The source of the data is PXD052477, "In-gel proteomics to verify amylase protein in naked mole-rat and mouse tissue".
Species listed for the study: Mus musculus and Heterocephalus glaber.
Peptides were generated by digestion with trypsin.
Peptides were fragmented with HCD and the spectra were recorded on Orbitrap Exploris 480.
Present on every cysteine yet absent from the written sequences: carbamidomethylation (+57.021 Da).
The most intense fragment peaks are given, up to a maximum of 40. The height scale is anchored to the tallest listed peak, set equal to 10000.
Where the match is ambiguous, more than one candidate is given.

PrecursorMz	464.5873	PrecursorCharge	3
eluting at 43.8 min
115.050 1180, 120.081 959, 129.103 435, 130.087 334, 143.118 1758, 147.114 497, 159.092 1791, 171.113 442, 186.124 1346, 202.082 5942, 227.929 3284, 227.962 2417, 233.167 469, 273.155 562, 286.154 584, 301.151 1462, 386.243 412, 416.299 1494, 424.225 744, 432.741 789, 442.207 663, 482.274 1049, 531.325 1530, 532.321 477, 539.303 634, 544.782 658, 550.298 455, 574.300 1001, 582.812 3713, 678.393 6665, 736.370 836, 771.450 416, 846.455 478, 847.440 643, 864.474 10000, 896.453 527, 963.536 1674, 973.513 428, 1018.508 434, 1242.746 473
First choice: GGLSNVWFDRLK (prob. 99%)
Chemical formula: C64H98N18O17; Error: +3.1 ppm; Cleavages seen: 8 of 11; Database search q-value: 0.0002; Precursor neutral mass: 1390.740 Da; Residues the ladder does not order: S4-N5, R10-L11
Peak identities: y1 = 147.114, y3 = 416.299, y4 = 531.325, y5 = 678.393, y6 = 864.474, y6(2+) = 432.741, y7 = 963.536, y7(2+) = 482.274, y9(2+) = 582.812, b2 = 115.050, y1-H2O = 129.103, y1-NH3 = 130.087, y6-H2O = 846.455, y6-NH3 = 847.440, y6-NH3(2+) = 424.225, y9-NH3(2+) = 574.300, internal GL-CO = 143.118, internal GL = 171.113, internal SN = 202.082, internal VW = 286.154, internal SNV = 301.151, imm F = 120.081, imm W = 159.092